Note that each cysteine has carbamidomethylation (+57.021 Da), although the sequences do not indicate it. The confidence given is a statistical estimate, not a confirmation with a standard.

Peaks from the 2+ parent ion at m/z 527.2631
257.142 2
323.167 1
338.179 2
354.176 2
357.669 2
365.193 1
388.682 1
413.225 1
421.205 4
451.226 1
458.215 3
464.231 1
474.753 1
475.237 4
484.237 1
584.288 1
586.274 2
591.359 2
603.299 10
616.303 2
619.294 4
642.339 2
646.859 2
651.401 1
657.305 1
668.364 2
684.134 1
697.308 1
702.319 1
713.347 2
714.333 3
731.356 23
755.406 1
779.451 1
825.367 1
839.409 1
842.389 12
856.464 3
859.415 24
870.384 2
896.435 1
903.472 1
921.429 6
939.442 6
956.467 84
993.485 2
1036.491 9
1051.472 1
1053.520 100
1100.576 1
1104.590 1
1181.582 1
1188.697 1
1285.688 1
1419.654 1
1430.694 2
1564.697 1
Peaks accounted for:
ion	m/z
b3+	323.17
y2+	338.18
internal PQQ	354.18
y5-NH3++	357.67
b4+	451.23
y3-NH3+	458.22
y3+	475.24
y4-NH3+	586.27
y4+	603.30
internal PQQQH	619.29
y5-NH3+	714.33
y5+	731.36
y6-NH3+	842.39
y6+	859.42
y7-NH3+	939.44
y7+	956.47
precursor+	1053.52
Best match: PPQQQHYR (confidence 0.99)
Mods: none
Chemical formula: C46H68N16O13
Precursor error: -3.3 ppm
Cleavages seen: 6 of 7
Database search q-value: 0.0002
Observed mass: 1052.512 Da
Stretches of unproven order: Y7-R8

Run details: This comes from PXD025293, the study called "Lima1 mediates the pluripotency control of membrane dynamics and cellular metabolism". The sample is from Mus musculus. The sample: treatment: proximity-dependent biotinylation of Lima1 interactors; extract: anti-biotin antibody enrichment of biotinylated peptides. Digestion: trypsin. Tandem mass spectra were obtained on timsTOF Pro. Processing: isotope clusters collapsed and converted to charge 1; other peaks left as measured.